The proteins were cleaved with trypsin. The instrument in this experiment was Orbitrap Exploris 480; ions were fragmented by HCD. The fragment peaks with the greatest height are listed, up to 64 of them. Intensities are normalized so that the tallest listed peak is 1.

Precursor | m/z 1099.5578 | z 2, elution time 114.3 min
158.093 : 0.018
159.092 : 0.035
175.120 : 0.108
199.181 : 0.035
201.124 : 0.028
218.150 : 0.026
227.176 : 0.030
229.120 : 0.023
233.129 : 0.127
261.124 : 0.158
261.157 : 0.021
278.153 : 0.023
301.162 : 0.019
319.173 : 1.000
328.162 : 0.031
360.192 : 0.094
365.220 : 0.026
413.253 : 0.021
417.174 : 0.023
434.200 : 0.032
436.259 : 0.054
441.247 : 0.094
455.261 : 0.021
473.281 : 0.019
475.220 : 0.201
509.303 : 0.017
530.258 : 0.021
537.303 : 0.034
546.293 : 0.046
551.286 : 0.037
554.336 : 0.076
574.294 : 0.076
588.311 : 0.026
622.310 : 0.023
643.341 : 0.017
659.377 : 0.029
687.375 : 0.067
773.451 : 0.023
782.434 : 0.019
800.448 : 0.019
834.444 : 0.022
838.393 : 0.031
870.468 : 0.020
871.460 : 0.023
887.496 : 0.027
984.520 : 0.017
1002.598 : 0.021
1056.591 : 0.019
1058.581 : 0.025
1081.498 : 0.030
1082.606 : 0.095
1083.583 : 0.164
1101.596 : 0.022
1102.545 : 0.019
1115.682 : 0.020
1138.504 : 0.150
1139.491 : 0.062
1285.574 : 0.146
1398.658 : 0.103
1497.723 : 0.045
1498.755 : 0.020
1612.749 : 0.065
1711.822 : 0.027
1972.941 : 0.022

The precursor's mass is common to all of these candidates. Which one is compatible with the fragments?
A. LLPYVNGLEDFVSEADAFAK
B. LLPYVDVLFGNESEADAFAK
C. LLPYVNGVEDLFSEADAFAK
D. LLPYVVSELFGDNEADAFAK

B, LLPYVDVLFGNESEADAFAK.

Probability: 0.99
Peak identities: int PYVD 475.220; y11 1138.504; y12 1285.574; y13 1398.658; int PYV 360.192; int PYVDVL 687.375; y15 1612.749; y4 436.259; y14 1497.723; y5 551.286; a2 199.181; y8 838.393; b2 227.176; y10 1081.498; y2-NH3 201.124; y16 1711.822; y2 218.150; y3 365.220; int LPYV 473.281; b7 800.448